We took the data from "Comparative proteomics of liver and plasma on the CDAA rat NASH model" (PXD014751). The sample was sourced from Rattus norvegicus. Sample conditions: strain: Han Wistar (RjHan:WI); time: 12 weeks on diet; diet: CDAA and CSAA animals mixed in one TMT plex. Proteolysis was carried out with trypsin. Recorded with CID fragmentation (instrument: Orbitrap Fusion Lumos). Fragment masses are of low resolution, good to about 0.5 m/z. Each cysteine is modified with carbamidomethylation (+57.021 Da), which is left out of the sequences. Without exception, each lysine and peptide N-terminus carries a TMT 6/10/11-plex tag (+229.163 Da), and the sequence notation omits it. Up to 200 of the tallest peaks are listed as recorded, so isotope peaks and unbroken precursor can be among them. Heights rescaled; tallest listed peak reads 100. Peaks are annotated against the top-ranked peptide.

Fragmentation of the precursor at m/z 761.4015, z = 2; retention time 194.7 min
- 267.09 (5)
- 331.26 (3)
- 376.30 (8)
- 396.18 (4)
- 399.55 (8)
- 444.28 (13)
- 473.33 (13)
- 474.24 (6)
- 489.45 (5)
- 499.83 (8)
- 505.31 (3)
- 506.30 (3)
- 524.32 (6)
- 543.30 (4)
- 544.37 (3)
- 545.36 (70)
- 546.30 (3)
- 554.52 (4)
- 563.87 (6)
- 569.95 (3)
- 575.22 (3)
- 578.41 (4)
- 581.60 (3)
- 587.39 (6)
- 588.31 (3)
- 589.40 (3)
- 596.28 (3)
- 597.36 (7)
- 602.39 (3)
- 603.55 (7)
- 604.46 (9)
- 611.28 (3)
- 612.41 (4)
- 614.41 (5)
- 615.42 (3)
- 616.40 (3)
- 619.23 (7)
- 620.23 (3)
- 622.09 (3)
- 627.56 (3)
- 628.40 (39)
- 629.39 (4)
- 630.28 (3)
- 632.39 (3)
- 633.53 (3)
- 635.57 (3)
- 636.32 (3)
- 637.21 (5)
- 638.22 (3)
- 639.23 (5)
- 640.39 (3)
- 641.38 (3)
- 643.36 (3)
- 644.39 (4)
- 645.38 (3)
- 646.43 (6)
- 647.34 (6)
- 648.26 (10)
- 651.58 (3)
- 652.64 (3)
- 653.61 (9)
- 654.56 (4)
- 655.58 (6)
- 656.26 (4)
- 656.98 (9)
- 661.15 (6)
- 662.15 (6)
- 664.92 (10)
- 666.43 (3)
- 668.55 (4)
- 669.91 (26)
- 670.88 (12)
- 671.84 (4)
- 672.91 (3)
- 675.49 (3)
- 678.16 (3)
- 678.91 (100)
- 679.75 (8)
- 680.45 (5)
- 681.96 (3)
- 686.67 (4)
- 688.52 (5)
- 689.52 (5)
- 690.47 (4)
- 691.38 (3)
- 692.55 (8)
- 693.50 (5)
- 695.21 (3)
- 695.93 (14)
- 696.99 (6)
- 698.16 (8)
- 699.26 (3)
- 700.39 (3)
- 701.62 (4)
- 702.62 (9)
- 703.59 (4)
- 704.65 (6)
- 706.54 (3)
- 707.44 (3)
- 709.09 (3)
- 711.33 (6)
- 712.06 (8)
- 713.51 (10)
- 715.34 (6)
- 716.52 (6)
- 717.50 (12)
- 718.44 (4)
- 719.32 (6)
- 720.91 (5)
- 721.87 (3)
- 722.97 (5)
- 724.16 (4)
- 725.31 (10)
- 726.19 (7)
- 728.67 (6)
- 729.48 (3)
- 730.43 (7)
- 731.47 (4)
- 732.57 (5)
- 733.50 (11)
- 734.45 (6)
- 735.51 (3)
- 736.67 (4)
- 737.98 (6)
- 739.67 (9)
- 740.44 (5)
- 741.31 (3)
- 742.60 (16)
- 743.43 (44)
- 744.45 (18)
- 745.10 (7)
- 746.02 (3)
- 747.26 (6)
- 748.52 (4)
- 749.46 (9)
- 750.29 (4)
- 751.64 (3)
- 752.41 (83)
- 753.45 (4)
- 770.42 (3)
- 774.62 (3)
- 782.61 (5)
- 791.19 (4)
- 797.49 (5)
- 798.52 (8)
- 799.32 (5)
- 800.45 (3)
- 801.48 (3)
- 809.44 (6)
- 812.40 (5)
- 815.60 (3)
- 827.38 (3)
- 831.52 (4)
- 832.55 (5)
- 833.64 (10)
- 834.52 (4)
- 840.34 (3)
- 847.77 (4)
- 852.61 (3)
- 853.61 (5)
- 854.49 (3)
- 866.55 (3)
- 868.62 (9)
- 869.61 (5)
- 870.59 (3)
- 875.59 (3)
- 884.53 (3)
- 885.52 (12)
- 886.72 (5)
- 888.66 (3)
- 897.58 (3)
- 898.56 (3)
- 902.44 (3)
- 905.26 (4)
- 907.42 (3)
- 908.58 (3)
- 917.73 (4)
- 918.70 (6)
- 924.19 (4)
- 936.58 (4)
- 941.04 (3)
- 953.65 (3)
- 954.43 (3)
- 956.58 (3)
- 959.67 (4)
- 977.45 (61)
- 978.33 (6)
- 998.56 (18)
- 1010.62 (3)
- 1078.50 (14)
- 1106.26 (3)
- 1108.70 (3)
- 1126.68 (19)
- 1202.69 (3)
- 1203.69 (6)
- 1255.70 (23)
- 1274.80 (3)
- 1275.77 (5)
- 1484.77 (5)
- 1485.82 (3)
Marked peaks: 267.09 [y(2) +TF]; 396.18 [y(3) +E]; 524.32 [y(4) +Q]; 809.44 [y(7) +GDL]; 977.45 [y(9) +PA]; 1078.50 [y(10) +T]; 331.26 [b(1) +T]; 444.28 [b(2) +L]; 545.36 [b(3) +T]; 713.51 [b(5) +PA]; 770.42 [b(6) +G]; 885.52 [b(7) +D]; 998.56 [b(8) +L]; 1126.68 [b(9) +Q]; 1255.70 [b(10) +E]; 614.41 [a(4)]; 546.30 [b(3)+i]; 978.33 [y(9)+i]
Proposed peptide: TLTPAGDLQETF
Assignment confidence: very high
Could also be: nothing close
Mods: only the fixed ones; Elemental formula: C65[13C]4H109N14[15N]O23; Matched intensity: 20%; Bond coverage: 9 of 11; Source protein: Presequence protease, mitochondrial (Pitrm1, A0A0G2K6D5); Position in protein: 728-739; Precursor neutral mass: 1520.788 Da; Specificity: one end was not made by the enzyme; Order not shown by the fragments: P4-A5, T11-F12